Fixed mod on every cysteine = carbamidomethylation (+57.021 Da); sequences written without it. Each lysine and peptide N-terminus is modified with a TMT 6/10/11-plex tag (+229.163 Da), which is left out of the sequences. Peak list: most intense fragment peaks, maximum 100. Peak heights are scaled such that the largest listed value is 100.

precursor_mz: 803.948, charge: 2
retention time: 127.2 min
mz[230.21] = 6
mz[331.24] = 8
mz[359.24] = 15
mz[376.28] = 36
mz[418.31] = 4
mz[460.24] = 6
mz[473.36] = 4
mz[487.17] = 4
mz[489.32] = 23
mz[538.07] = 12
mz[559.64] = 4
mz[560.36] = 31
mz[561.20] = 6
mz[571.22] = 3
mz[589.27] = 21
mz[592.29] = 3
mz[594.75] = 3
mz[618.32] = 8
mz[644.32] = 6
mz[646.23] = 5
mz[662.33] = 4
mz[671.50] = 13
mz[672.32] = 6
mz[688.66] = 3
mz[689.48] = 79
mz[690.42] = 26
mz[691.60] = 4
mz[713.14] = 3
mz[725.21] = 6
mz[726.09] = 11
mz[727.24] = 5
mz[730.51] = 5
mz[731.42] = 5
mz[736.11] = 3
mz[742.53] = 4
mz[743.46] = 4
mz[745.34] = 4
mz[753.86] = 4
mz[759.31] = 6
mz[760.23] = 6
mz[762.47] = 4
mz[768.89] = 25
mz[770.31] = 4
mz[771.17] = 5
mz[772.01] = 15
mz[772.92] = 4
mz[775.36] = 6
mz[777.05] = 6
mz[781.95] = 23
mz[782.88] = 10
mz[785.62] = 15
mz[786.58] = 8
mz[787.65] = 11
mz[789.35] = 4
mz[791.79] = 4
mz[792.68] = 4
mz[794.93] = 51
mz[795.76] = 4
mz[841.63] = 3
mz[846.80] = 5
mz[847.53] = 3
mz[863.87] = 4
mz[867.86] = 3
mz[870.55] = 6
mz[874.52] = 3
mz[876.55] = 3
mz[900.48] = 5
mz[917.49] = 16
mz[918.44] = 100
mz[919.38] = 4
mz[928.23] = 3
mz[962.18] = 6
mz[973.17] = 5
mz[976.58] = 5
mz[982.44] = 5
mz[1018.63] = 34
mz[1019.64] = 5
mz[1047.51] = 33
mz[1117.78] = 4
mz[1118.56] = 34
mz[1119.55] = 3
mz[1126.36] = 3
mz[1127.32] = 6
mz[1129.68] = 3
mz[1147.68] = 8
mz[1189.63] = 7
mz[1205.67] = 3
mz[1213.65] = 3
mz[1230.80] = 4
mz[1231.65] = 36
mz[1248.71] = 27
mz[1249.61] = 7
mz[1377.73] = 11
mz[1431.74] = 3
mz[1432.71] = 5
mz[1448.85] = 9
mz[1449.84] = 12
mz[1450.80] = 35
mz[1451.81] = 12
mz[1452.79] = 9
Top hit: ETETLDEAIK
Match probability: 0.99
Also possible: none
Modified residues: only the fixed ones | Elemental formula: C64[13C]8H121N13[15N]2O25 | Matched intensity: 55% | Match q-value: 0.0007 | Source protein: Methylmalonate-semialdehyde/malonate-semialdehyde dehydrogenase [acylating], mitochondrial (Aldh6a1, Q02253) | Protein positions: 427-436 | Measured neutral mass: 1605.881 Da | Specificity: one end was not made by the enzyme | Order not fixed by the main ion series: L5-D6
Peak identities:
331.24 → a1
359.24 → b1
376.28 → y1
460.24 → b2
489.32 → y2
560.36 → y3
561.20 → y3 M+1
571.22 → b3-H2O
589.27 → b3
662.33 → a4
671.50 → y4-H2O
689.48 → y4
794.93 → p-H2O^2
917.49 → y6
918.44 → b6
919.38 → b6 M+1
1018.63 → y7
1019.64 → y7 M+1
1047.51 → b7
1118.56 → b8
1119.55 → b8 M+1
1129.68 → y8-H2O
1147.68 → y8
1213.65 → b9-H2O
1231.65 → b9
1248.71 → y9
1249.61 → y9 M+1

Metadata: The sample material stems from Rattus norvegicus. Recorded for this sample: strain: Han Wistar (RjHan:WI); time: 12 weeks on diet; diet: CDAA and CSAA animals mixed in one TMT plex. Proteins were cut into peptides with trypsin. Spectra were recorded on Orbitrap Fusion Lumos using CID fragmentation. MS2 resolution: low (0.5 m/z tolerance).